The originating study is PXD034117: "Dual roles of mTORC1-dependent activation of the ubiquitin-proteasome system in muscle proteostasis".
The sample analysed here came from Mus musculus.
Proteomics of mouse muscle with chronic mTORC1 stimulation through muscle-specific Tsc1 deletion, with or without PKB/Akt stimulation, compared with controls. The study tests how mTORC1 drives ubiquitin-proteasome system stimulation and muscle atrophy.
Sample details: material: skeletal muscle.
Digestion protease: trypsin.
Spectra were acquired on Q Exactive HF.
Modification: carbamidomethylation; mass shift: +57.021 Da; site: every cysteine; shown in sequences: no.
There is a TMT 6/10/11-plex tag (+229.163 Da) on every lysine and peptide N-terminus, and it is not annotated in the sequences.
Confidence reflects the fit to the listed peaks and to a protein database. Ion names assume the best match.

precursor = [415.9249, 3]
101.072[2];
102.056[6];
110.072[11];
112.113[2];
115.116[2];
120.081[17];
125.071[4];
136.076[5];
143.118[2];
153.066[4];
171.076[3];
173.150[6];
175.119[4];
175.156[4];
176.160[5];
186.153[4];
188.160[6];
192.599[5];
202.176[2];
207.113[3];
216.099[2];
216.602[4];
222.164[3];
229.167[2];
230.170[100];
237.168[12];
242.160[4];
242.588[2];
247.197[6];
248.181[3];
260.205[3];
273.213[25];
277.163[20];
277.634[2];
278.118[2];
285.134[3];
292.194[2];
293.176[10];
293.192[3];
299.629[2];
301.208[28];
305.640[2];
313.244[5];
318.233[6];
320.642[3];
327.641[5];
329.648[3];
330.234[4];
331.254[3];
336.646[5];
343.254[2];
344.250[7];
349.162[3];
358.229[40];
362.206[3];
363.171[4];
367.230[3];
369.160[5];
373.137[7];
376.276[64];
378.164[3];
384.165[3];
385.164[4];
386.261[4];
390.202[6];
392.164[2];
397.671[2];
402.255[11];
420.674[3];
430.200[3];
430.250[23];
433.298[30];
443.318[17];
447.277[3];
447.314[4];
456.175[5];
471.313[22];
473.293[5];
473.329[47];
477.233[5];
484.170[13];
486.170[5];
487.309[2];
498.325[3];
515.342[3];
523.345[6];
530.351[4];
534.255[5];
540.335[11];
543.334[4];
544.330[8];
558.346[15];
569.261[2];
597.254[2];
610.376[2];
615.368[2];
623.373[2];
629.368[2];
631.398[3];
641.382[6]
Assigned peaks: cleaved tag (230.170) | y1 (376.276) | y2 (473.329) | b2 (358.229) | b1 (301.208) | a1 (273.213) | b3 (471.313) | a3 (443.318) | b4 (558.346) | y2²⁺ (237.168) | b4-H2O (540.335) | b5-H2O (641.382) | a4 (530.351) | a2 (330.234)
Peptide: AGISTNPK - 98%
Modifications: only the fixed ones | Chemical formula: C49[13C]8H98N12[15N]2O16 | Calculated mass: 1244.7494 Da | Explained intensity: 48% | Bonds covered: 6 of 7 | Protein's organism: Mus musculus | Observed mass: 1244.753 Da